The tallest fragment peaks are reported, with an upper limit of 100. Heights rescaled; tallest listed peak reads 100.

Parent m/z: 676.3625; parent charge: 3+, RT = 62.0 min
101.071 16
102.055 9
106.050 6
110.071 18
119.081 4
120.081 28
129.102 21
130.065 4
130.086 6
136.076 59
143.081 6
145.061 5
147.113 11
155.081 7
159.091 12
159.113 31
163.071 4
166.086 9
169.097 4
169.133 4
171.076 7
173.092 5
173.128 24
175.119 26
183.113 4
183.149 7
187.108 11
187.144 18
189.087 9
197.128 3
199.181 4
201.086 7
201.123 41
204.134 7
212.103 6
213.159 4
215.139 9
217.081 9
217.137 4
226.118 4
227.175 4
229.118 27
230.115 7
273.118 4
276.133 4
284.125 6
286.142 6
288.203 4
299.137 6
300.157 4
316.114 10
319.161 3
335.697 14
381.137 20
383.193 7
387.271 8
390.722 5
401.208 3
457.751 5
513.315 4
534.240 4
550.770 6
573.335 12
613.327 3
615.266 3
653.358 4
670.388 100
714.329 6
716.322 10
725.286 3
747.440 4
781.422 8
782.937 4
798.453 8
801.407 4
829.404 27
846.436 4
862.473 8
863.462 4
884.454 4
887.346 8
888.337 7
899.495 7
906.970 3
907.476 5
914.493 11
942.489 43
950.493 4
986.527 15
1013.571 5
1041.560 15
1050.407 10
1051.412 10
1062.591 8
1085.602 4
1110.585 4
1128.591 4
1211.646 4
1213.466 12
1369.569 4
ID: TLDDRDLIVSTQPGEVIR, probability 99%
Calculated mass: 2026.0695 Da
Cleavages seen: 12 of 17
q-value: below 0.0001
Residues whose order the peaks leave open: T1-L2, D3-D6, G14-E15
Peak labels: 101.071 -> immonium Q | 102.055 -> immonium E | 175.119 -> y1 | 187.144 -> a2 | 197.128 -> b2-H2O | 215.139 -> b2 | 284.125 -> int PGE | 286.142 -> int GEV | 288.203 -> y2 | 335.697 -> y6++ | 383.193 -> int PGEV | 387.271 -> y3 | 390.722 -> y7-H2O++ | 573.335 -> y5 | 653.358 -> y6-NH3 | 670.388 -> y6 | 716.322 -> b6 | 781.422 -> y7-NH3 | 782.937 -> y14-H2O++ | 798.453 -> y7 | 801.407 -> a7 | 829.404 -> b7 | 899.495 -> y8 | 906.970 -> y16++ | 907.476 -> y16++ iso1 | 914.493 -> a8 | 942.489 -> b8 | 986.527 -> y9 | 1041.560 -> b9 | 1085.602 -> y10 | 1110.585 -> b10-H2O | 1128.591 -> b10

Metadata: The origin of the sample is Drosophila melanogaster. Enzyme: trypsin. Precursors were fragmented using HCD; instrument: Q Exactive.